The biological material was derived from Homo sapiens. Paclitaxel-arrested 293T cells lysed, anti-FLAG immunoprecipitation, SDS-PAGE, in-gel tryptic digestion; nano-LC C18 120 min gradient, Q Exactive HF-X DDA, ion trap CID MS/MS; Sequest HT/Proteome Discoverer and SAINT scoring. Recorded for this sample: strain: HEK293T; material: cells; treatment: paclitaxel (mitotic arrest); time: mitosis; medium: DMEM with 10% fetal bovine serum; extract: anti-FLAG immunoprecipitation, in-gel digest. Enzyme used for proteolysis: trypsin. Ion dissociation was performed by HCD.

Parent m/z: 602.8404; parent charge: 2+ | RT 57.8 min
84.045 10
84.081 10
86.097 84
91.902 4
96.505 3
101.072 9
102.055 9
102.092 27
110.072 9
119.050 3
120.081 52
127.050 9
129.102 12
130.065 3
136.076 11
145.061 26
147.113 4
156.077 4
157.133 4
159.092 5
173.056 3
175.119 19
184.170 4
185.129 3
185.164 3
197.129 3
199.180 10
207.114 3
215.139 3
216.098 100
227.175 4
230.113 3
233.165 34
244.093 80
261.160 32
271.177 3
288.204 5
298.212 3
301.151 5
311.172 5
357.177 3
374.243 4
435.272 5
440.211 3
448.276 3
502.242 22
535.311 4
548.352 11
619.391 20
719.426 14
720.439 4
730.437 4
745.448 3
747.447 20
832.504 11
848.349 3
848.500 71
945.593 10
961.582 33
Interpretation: (+57.02)-DAITQALFLR (likely) or D(+57.02)AITQALFLR (unlikely)
The doubt is over which residue is modified.
Protein match: WD repeat-containing protein 3 (WDR3, Q9UNX4)
Measured neutral mass: 1203.666 Da
Peaks accounted for, taking the likeliest candidate: 175.12 (y1), 288.20 (y2), 435.27 (y3), 548.35 (y4), 619.39 (y5), 747.45 (y6), 848.50 (y7), 961.58 (y8), 173.06 (b1), 244.09 (b2), 357.18 (b3), 271.18 (y2-NH3), 440.21 (b4-H2O), 145.06 (a1), 216.10 (a2), 157.13 (int AI-CO), 185.13 (int AI), 197.13 (int IT-H2O), 215.14 (int IT), 230.11 (int TQ), 233.17 (int LF-CO), 261.16 (int LF), 301.15 (int TQA), 374.24 (int LFL), 84.05 (Q-NH3 immonium), 86.10 (L/I immonium), 101.07 (Q immonium), 120.08 (F immonium)